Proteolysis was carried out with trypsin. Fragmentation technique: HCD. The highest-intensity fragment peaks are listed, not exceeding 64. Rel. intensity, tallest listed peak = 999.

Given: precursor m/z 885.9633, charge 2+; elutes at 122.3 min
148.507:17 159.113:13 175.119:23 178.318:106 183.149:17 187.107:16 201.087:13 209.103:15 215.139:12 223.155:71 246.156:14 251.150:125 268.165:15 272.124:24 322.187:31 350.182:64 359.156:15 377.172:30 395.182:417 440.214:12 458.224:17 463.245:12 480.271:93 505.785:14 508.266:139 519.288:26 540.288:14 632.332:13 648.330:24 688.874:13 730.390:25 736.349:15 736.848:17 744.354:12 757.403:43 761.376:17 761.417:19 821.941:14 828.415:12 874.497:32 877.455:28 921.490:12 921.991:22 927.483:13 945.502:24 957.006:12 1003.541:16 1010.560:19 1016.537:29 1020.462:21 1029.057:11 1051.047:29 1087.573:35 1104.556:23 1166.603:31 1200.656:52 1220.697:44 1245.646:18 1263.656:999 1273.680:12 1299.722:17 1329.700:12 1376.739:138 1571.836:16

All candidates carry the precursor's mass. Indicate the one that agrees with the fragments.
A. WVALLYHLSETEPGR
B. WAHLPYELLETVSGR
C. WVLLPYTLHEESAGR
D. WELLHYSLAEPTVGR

WAHLPYELLETVSGR, choice B. Matching b and y ions: 1 for A, 14 for B, 1 for C and 1 for D.

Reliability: almost certain, 99%
Fragment ions:
* 159.113 = VS-CO internal
* 175.119 = y1
* 187.107 = VS internal
* 209.103 = AH internal
* 223.155 = HL-CO internal
* 251.150 = HL internal
* 322.187 = AHL internal
* 377.172 = b3-H2O
* 395.182 = b3
* 440.214 = b7-H2O^2
* 480.271 = a4
* 508.266 = b4
* 519.288 = y5
* 632.332 = y11^2
* 648.330 = y6
* 688.874 = y12^2
* 757.403 = y13^2
* 761.417 = y7
* 874.497 = y8
* 877.455 = parent-NH3^2
* 1003.541 = y9
* 1166.603 = y10
* 1245.646 = y11-H2O
* 1263.656 = y11
* 1376.739 = y12